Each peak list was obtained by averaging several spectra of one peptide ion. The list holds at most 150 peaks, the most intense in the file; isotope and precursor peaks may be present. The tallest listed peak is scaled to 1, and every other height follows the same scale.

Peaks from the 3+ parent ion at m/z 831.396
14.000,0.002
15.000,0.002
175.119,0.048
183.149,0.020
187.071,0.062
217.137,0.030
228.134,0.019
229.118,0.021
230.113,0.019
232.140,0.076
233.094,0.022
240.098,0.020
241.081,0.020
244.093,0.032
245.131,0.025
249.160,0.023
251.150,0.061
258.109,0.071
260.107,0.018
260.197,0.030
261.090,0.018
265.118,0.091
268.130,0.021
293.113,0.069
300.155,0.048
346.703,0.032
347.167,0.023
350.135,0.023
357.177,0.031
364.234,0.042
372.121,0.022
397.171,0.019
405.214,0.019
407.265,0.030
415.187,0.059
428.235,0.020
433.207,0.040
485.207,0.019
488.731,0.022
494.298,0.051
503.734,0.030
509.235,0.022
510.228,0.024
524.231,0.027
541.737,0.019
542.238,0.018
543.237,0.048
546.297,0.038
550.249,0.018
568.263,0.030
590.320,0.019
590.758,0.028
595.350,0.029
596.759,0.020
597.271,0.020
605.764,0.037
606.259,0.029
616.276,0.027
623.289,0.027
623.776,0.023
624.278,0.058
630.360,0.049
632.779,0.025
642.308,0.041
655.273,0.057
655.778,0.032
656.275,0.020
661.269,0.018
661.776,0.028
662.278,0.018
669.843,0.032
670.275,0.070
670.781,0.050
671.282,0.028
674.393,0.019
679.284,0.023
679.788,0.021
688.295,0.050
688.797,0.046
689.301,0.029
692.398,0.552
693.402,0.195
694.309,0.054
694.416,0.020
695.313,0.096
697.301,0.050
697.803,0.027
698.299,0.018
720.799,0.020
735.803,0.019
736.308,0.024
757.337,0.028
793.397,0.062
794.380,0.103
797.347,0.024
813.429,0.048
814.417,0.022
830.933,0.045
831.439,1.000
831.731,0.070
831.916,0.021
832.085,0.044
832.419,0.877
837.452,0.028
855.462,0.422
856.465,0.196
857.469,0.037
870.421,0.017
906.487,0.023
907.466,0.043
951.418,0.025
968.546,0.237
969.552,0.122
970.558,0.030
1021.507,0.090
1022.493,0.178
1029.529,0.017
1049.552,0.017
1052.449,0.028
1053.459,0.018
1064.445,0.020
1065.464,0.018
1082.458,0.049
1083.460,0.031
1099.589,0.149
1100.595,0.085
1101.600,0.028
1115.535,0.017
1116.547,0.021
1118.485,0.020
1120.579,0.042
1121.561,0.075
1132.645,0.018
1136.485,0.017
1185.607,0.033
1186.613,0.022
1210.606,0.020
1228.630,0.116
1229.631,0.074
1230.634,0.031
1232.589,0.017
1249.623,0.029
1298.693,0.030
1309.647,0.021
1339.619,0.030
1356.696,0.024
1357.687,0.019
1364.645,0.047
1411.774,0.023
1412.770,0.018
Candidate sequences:
1) YEGPK[Hex]GGPGMQEMLYPTSFLK - 99%
Modified residues: a hexose on K5; Chemical formula: C112H170N24O36S2; Calculated mass: 2491.1651 Da; Cleavages seen: 12 of 20; Protein: Dihydroxy-acid dehydratase (ilvD, P05791); Location: 480-500; Species: Escherichia coli
What each peak is: y6 (692.398), y7 (855.462), y8 (968.546), y7 iso1 (856.465), y6 iso1 (693.402), y9 (1099.589), y8 iso1 (969.552), y10 (1228.630), a2 (265.118), y9 iso1 (1100.595), y10 iso1 (1229.631), internal QE (258.109), b2 (293.113), internal EG (187.071), y4 (494.298), b12-H2O²⁺ (688.295), b12²⁺ (697.301), b12-H2O²⁺ iso1 (688.797), internal PTSF (433.207), internal PTSFL (546.297), y7 iso2 (857.469), y6²⁺ (346.703), y11-H2O²⁺ (669.843), y10 iso2 (1230.634), y2 (260.197), y8 iso2 (970.558), internal ML-CO (217.137), y3 (407.265), b12-H2O²⁺ iso2 (689.301), y5 (595.350), y9 iso2 (1101.600), y7-H2O (837.452), b12²⁺ iso1 (697.803), b11²⁺ (632.779), internal ML (245.131), y11 (1356.696), b3 (350.135), b11-H2O²⁺ (623.776), internal EM-CO (233.094), y6 iso2 (694.416), internal QE-H2O (240.098), y7²⁺ (428.235), b10-H2O (1118.485), y6-H2O (674.393), internal QE-CO (230.113), y11 iso1 (1357.687), b12²⁺ iso2 (698.299), internal MQ (260.107), internal EM (261.090), b10 (1136.485)

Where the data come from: organism=Escherichia coli. Ion dissociation was performed by HCD.